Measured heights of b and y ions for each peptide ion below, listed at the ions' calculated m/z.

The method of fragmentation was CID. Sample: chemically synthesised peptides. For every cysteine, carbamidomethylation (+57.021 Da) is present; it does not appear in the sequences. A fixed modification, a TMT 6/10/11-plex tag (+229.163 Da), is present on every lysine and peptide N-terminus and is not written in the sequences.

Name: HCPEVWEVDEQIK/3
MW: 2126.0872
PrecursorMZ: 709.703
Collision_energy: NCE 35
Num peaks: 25
376.276 430 y(1)
377.181 90 b(4)^2+
426.715 50 b(5)^2+
480.782 20 y(6)^2+
489.360 310 y(2)
519.755 40 b(6)^2+
527.260 30 b(2)
584.276 300 b(7)^2+
617.418 170 y(3)
633.811 310 b(8)^2+
638.343 20 y(8)^2+
687.877 30 y(9)^2+
691.324 160 b(9)^2+
746.461 100 y(4)
753.355 20 b(4)
755.845 390 b(10)^2+
819.875 509 b(11)^2+
852.424 120 b(5)
861.488 200 y(5)
876.417 999 b(12)^2+
960.556 80 y(6)
1038.503 40 b(6)
1089.599 20 y(7)
1167.545 40 b(7)
1266.614 20 b(8)

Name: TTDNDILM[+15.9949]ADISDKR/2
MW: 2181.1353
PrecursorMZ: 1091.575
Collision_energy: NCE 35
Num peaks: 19
532.377 999 y(2)
547.292 272 b(3)
647.404 91 y(3)
734.436 91 y(4)
761.411 45 y(11)^2+
776.362 590 b(5)
818.432 272 y(12)^2+
847.520 636 y(5)
889.446 91 b(6)
1002.531 136 b(7)
1004.519 91 b(14)^2+
1033.584 136 y(7)
1149.566 91 b(8)
1293.703 45 y(9)
1335.630 409 b(10)
1406.787 363 y(10)
1448.714 45 b(11)
1635.857 227 y(12)
1650.773 726 b(13)

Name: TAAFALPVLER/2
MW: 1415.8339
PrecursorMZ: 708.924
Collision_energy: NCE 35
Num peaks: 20
304.162 30 y(2)
331.218 240 b(1)
402.255 360 b(2)
417.246 30 y(3)
472.782 10 y(8)^2+
473.292 420 b(3)
516.314 10 y(4)
613.367 390 y(5)
620.361 340 b(4)
691.398 589 b(5)
726.451 210 y(6)
797.488 330 y(7)
804.482 999 b(6)
901.534 20 b(7)
944.556 450 y(8)
1000.603 180 b(8)
1015.594 390 y(9)
1086.631 420 y(10)
1113.687 80 b(9)
1242.729 230 b(10)